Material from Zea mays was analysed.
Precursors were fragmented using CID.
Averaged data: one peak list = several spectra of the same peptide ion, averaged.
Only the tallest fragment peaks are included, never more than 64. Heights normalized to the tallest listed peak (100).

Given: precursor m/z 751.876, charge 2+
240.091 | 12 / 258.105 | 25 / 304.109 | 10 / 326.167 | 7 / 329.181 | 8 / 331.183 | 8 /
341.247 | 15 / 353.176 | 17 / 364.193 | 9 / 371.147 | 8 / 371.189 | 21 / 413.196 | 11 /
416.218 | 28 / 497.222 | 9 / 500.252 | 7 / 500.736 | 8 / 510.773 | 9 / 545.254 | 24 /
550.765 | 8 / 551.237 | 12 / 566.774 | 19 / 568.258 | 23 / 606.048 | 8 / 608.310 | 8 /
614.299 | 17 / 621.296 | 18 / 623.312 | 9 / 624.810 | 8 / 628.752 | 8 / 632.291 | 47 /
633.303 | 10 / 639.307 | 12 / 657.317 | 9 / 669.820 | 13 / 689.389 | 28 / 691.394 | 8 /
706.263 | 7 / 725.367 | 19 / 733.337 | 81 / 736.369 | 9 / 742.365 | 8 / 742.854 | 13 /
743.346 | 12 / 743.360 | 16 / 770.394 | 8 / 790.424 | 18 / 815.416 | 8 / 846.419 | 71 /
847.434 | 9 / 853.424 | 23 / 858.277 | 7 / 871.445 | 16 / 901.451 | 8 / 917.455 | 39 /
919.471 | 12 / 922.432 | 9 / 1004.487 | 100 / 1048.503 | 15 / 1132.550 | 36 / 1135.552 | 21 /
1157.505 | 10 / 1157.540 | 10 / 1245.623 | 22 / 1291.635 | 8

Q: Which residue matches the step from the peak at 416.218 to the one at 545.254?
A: The two peaks differ by 129.036; this matches glutamate (E), residue mass 129.043.

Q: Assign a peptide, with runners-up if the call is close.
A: EQLQSALTSESPGR
Posterior probability: 0.99
Next best: none

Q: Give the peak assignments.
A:
* 240.091 = b2-H2O
* 258.105 = b2
* 304.109 = SES internal
* 329.181 = LQS internal
* 353.176 = b3-H2O
* 371.147 = ESPG internal
* 371.189 = b3
* 416.218 = y4
* 545.254 = y5
* 566.774 = y11++
* 568.258 = b5-H2O
* 623.312 = y12++
* 632.291 = y6
* 633.303 = y6 iso1
* 639.307 = b6-H2O
* 657.317 = b6
* 733.337 = y7
* 742.854 = prec-H2O++
* 743.346 = prec-H2O++ iso1
* 743.360 = prec-NH3++
* 770.394 = b7
* 846.419 = y8
* 847.434 = y8 iso1
* 853.424 = b8-H2O
* 871.445 = b8
* 917.455 = y9
* 1004.487 = y10
* 1132.550 = y11
* 1157.505 = b11-NH3
* 1245.623 = y12

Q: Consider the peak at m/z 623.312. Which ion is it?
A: The ion y12++ gives the peak at m/z 623.312; it corresponds to the last 12 residues (LQSALTSESPGR), charge 2+.

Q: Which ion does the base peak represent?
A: Ion: y10. m/z: 1004.487. Corresponds to the last 10 residues (SALTSESPGR), charge 1+.

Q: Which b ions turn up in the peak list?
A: b2, b3, b6, b7 and b8.